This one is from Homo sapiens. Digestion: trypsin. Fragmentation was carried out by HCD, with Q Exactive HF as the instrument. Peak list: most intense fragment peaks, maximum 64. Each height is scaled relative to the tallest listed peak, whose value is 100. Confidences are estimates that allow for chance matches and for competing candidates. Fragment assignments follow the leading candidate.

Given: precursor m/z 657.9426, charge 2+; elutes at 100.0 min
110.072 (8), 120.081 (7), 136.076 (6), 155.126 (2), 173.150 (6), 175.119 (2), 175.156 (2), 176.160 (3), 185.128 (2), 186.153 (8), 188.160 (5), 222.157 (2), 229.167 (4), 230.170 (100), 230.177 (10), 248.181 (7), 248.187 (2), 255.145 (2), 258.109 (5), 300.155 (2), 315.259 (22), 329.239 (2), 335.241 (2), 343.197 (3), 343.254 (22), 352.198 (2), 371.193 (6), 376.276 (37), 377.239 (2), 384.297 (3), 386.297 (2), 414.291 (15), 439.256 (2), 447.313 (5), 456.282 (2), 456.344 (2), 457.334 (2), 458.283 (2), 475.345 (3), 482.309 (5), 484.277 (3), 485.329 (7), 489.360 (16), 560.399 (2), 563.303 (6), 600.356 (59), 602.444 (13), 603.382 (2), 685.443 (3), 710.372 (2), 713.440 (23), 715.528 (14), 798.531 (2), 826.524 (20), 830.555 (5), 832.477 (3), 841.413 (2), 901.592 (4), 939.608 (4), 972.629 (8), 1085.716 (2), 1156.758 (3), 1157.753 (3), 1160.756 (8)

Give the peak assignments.
mz,ion
376.276,y1
489.360,y2
602.444,y3
715.528,y4
830.555,y5
901.592,y6
972.629,y7
343.254,b1
414.291,b2
485.329,b3
600.356,b4
713.440,b5
826.524,b6
939.608,b7
315.259,a1
386.297,a2
457.334,a3
685.443,a5
798.531,a6
258.109,int. AAD
300.155,int. ADI
371.193,int. AADI
230.170,whole tag

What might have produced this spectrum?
{"[+229.1629]-IAADILIK[+229.1629]": 0.99}